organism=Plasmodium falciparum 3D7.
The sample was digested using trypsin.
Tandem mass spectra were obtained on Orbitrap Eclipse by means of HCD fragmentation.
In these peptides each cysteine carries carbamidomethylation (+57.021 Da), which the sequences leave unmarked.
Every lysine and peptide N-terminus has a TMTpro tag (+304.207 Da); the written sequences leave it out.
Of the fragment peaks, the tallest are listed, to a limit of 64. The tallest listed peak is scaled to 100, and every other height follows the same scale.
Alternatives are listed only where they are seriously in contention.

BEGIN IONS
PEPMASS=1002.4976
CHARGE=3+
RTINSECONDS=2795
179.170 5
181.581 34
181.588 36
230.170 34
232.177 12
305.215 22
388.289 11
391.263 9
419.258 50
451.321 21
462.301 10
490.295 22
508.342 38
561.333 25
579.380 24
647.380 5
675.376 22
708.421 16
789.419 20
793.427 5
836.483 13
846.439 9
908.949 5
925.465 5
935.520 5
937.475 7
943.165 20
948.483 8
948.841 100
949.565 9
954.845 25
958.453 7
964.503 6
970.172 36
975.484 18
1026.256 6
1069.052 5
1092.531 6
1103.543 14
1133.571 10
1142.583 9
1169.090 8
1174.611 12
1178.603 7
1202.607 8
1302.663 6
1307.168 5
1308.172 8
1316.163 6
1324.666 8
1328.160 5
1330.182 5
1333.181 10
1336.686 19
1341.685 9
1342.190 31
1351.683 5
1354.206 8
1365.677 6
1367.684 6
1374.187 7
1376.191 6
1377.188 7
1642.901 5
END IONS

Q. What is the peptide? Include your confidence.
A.
1. NAANNGEQVM[Oxidation]S[Phospho]RGQAQLQEAGK (near certain)

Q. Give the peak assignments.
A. {"tag ion": 305.215, "a1": 391.263, "b1": 419.258, "y1": 451.321, "a2": 462.301, "b2": 490.295, "y2": 508.342, "b3": 561.333, "y3": 579.380, "a4": 647.380, "b4": 675.376, "y4": 708.421, "b5": 789.419, "y5": 836.483, "b6": 846.439, "y6": 949.565, "b7-NH3": 958.453, "b7": 975.484, "b8": 1103.543, "a9": 1174.611, "b9": 1202.607}

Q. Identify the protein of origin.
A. Knob-associated histidine-rich protein (PF3D7_0202000, Q9TY99), residues 624 to 645.

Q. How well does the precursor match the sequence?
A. Calculated m/z 1002.4967 implies an error of +0.9 ppm.